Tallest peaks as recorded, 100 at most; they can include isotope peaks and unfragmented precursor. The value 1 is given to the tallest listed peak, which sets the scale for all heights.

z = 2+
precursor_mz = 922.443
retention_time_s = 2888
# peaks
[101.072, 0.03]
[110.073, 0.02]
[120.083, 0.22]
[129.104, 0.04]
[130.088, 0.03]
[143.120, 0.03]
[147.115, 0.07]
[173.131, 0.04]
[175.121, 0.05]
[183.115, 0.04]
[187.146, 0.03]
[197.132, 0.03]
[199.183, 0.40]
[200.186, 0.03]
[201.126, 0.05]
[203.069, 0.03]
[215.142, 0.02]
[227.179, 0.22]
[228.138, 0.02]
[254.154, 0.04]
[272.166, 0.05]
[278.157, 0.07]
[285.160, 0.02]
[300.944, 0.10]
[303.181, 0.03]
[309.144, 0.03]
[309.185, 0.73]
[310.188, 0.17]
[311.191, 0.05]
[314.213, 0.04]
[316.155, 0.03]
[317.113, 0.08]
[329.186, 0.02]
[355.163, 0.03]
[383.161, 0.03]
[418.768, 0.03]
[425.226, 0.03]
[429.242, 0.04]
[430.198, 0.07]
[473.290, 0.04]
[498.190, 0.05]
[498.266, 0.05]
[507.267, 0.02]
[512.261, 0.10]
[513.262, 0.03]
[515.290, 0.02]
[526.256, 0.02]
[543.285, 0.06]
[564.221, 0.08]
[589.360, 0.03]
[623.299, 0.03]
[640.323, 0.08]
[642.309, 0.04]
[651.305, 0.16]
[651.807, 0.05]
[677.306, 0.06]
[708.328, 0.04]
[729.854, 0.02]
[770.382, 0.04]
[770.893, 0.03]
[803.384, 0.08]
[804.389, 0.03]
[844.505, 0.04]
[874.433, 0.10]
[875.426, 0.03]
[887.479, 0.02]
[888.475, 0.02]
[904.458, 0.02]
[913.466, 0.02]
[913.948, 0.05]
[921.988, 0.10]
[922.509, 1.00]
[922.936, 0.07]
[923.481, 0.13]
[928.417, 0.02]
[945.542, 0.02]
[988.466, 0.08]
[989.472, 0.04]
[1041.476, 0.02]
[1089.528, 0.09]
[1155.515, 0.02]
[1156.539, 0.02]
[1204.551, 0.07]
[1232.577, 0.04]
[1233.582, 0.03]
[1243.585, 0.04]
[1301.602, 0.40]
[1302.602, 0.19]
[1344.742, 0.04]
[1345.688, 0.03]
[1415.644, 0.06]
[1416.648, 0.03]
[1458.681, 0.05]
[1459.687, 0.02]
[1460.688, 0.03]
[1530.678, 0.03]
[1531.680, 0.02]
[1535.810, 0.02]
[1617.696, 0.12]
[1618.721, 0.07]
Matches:
1. IISDNPDTNAYQSFMK (very strong)
Modifications: none
Share of listed intensity explained: 47%
Precursor neutral mass: 1842.871 Da
Order not fixed by the main ion series: P6-D7
Annotated peaks: 147.115 is y1+; 278.157 is y2+; 425.226 is y3+; 512.261 is y4+; 640.323 is y5+; 803.384 is y6+; 874.433 is y7+; 988.466 is y8+; 1089.528 is y9+; 1301.602 is y11+; 651.305 is y11++; 1415.644 is y12+; 708.328 is y12++; 1530.678 is y13+; 1617.696 is y14+; 227.179 is b2+; 314.213 is b3+; 429.242 is b4+; 543.285 is b5+; 1204.551 is b11+; 129.104 is y1-H2O+; 130.088 is y1-NH3+; 623.299 is y5-NH3+; 642.309 is y11-H2O++; 526.256 is b5-NH3+; 199.183 is a2+; 515.290 is a5+; 173.131 is internal IS-CO; 183.115 is internal IS-H2O; 201.126 is internal IS; 203.069 is internal SD; 316.155 is internal ISD; 317.113 is internal SDN; 430.198 is internal ISDN; 101.072 is Imm-Q; 120.083 is Imm-F; 200.186 is a2+ M+1; 513.262 is y4+ M+1; 651.807 is y11++ M+1; 804.389 is y6+ M+1; 989.472 is y8+ M+1; 1302.602 is y11+ M+1; 1416.648 is y12+ M+1; 1531.680 is y13+ M+1

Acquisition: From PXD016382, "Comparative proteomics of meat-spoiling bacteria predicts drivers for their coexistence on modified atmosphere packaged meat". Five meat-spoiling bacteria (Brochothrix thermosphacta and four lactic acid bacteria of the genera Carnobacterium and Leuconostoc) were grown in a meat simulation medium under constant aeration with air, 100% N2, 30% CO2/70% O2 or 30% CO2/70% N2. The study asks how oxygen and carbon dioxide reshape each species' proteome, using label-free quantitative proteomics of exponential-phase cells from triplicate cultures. The enzyme used for digestion was trypsin. Mass spectrometer: Q Exactive HF-X. Fragmentation method: HCD.